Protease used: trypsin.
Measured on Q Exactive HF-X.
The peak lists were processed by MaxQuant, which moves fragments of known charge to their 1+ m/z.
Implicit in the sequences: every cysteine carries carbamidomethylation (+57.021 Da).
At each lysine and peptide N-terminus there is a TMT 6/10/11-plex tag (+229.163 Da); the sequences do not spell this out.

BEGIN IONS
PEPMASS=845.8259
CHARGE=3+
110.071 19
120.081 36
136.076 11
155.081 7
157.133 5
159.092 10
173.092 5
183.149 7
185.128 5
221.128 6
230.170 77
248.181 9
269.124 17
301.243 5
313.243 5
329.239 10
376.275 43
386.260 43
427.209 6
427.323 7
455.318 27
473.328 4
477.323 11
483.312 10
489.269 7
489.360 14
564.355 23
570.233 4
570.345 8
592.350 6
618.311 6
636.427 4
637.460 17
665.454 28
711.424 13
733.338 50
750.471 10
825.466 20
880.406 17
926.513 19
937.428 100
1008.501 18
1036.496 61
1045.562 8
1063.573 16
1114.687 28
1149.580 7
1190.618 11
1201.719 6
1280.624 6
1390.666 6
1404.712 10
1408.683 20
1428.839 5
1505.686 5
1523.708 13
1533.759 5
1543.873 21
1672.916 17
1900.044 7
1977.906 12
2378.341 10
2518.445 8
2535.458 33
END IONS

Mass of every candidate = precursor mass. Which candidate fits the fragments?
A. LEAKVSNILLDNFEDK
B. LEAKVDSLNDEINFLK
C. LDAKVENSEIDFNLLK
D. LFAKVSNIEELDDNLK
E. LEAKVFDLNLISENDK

LEAKVDSLNDEINFLK, labeled B. The number of matched b and y ions is 1 for A, 10 for B, 5 for C, 2 for D and 1 for E.

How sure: 99%
Peak identities:
120.081 → immonium F
230.170 → cleaved tag
376.275 → y_1
489.360 → y_2
636.427 → y_3
750.471 → y_4
1114.687 → b_6
1201.719 → b_7
1428.839 → b_9
1543.873 → b_10
1672.916 → b_11
1900.044 → b_13
2535.458 → precursor